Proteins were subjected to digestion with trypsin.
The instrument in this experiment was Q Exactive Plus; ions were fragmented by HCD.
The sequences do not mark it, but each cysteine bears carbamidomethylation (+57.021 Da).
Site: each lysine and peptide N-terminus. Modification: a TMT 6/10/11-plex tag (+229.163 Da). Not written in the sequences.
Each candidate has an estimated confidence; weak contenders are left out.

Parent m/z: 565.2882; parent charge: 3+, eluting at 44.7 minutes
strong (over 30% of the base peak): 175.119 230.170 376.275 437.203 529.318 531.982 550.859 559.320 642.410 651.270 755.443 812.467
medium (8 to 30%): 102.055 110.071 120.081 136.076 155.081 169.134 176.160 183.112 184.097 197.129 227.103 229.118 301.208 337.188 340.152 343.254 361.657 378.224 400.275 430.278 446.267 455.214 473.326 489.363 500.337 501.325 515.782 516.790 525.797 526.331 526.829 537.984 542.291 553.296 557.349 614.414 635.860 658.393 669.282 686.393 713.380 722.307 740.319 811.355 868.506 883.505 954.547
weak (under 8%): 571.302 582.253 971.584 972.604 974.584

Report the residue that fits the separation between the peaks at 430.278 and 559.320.
gap=129.042; residue=glutamate (E); residue mass=129.043

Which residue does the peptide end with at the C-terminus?
Residue: arginine (R).

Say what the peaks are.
[(175.119, "y1"), (430.278, "y4"), (559.320, "y5"), (658.393, "y6"), (755.443, "y7"), (378.224, "y7++"), (812.467, "y8"), (883.505, "y9"), (954.547, "y10"), (582.253, "b4"), (669.282, "b5"), (740.319, "b6"), (811.355, "b7"), (542.291, "y5-NH3"), (571.302, "b5-H3PO4"), (651.270, "b5-H2O"), (722.307, "b6-H2O"), (713.380, "b7-H3PO4"), (102.055, "imm(E)"), (230.170, "tag ion")]

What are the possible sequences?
{"GS(+79.97)AGSAAAGPVEAAIR": 0.99}